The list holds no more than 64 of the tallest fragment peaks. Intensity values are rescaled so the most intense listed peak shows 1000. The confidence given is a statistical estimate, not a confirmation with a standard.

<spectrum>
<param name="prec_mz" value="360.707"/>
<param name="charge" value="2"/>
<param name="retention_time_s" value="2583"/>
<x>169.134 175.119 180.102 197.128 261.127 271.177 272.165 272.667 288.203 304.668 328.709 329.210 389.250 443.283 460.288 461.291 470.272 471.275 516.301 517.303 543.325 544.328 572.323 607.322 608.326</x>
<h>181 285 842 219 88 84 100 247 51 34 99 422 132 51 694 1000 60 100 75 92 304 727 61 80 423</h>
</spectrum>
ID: LM[+15.9949]GAGKK, 90%
Formula: C30H57N9O9S
Monoisotopic mass: 719.4000 Da
Explained intensity: 23%
From protein: Small acidic protein (SMAP, O00193)
Observed mass: 719.399 Da
Stretches of unproven order: G3-K7
Assignments: 460.288 y5 | 607.322 y6 | 261.127 b2 | 543.325 y6-CH4SO | 197.128 b2-CH4SO | 328.709 precursor-CH4SO 2+

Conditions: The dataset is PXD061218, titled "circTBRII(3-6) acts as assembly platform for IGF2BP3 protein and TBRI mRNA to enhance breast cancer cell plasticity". organism=Homo sapiens. Digestion of the proteins employed trypsin. Mass spectrometer Orbitrap Exploris 480, fragmentation HCD.